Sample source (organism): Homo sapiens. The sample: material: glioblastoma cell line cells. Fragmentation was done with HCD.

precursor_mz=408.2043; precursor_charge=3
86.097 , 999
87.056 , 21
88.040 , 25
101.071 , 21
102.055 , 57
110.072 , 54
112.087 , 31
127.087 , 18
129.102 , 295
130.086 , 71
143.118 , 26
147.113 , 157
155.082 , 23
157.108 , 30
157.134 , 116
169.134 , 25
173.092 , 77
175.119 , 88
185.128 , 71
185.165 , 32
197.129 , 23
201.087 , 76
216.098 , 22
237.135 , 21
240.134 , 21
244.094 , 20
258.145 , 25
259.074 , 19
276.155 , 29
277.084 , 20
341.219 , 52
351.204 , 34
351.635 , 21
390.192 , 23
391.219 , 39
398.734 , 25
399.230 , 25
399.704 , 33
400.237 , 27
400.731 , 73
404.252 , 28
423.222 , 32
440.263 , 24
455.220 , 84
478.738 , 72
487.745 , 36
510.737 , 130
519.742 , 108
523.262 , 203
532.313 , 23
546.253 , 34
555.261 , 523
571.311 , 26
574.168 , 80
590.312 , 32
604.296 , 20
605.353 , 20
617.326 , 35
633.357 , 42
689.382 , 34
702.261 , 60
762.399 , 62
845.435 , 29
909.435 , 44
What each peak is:
ion	m/z
y1 +K	147.113
y2 +E	276.155
y3 +K	404.252
y4 +Q	532.313
y5 +T	633.357
y6 +E	762.399
y7 +M[Oxidation]	909.435
y7++	455.220
y8++ +E	519.742
y9++ +A	555.261
b2 +IA	185.128
y1-H2O	129.102
y1-NH3	130.086
y2-H2O	258.145
y7-CH4SO	845.435
y7-CH4SO++	423.222
y8-CH4SO++	487.745
y8-H2O++	510.737
y9-CH4SO++	523.262
y9-H2O++	546.253
a2	157.134
int AE-CO	173.092
int AE	201.087
int EM[Oxidation]-H2O	259.074
int EM[Oxidation]	277.084
L/I immonium	86.097
Q immonium	101.071
E immonium	102.055
Assignment: IAEM[Oxidation]ETQKEK (confident, 99%)
Calculated mass: 1221.5911 Da
Precursor mass error: -0.0 ppm
Bond coverage: 9 of 9
Residues the ladder does not order: none